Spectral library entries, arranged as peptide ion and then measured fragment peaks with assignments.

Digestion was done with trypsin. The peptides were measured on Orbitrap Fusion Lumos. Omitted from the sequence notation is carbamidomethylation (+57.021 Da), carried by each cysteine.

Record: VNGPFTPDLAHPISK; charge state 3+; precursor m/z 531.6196
    136.072 2%
    147.112 3% <y1>
    155.081 6% <int GP>
    157.133 2%
    169.097 5%
    175.119 4%
    187.144 3%
    197.092 5% <b2-NH3>
    199.180 5%
    201.123 2% <int IS>
    213.087 3% <int PD>
    214.118 7% <b2>
    217.133 6% <int PF-CO>
    221.128 2% <int FT-CO>
    224.103 4%
    227.175 6%
    234.144 8% <y2>
    245.128 6% <int PF>
    249.123 2% <int FT>
    252.098 5%
    271.140 2% <b3>
    302.149 5% <int GPF>
    323.172 2%
    346.176 5% <int PFT>
    347.229 2% <y3>
    371.171 5%
    371.239 3%
    385.185 3%
    399.169 3%
    403.197 3% <int GPFT>
    418.758 3%
    444.281 26% <y4>
    482.204 4%
    500.214 2%
    506.270 7%
    534.265 15% <int PDLAH>
    538.345 3%
    563.327 6% <y5-H2O>
    581.339 9% <y5>
    609.381 8%
    616.375 3%
    635.315 3%
    652.376 5% <y6>
    653.369 2%
    734.351 2%
    737.439 13%
    744.401 5%
    765.458 10% <y7>
    817.481 3%
    831.432 3%
    834.381 2%
    836.507 15%
    847.428 5%
    849.438 3%
    880.484 12% <y8>
    959.527 6% <y9-H2O>
    977.540 100% <y9>
    1078.580 28% <y10>
    1207.637 3% <y11-H2O>
    1225.647 7% <y11>
    1304.697 2% <y12-H2O>
    1322.703 10% <y12>
    1379.726 2% <y13>
    1458.729 3%
Confidence: very strong